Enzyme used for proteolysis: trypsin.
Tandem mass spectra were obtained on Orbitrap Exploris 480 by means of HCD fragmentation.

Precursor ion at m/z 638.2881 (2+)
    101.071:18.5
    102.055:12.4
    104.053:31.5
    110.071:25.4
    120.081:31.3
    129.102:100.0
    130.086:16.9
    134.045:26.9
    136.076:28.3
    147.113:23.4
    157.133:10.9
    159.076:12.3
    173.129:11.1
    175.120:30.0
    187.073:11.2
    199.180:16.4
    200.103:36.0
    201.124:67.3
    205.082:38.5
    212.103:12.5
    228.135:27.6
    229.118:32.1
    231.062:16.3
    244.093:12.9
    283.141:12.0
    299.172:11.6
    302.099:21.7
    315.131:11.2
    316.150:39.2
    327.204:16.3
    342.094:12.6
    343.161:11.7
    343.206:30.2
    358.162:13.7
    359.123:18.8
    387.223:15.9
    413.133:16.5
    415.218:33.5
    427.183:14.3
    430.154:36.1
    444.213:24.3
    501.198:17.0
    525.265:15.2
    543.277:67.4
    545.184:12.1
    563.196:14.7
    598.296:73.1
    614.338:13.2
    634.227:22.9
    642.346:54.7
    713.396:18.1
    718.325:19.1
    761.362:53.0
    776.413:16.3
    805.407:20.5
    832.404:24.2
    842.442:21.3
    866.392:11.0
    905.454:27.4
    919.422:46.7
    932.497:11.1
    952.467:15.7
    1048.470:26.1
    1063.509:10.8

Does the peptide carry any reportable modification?
None to report.

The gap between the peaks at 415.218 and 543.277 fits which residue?
A residue mass of 128.059, that of glutamine (Q), matches the observed gap of 128.059.

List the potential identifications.
  VTDVQVAQDDAD, probability 99%

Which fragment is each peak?
m/z 101.07: imm Q
m/z 134.05: y1
m/z 173.13: a2
m/z 187.07: y2-H2O
m/z 201.12: b2
m/z 205.08: y2
m/z 299.17: internal QVA
m/z 302.10: y3-H2O
m/z 315.13: internal AQD
m/z 316.15: b3
m/z 327.20: internal VQV
m/z 343.16: internal DVQ
m/z 387.22: a4
m/z 415.22: b4
m/z 430.15: internal AQDD
m/z 525.27: b5-H2O
m/z 543.28: b5
m/z 545.18: y5-H2O
m/z 563.20: y5
m/z 634.23: y6
m/z 642.35: b6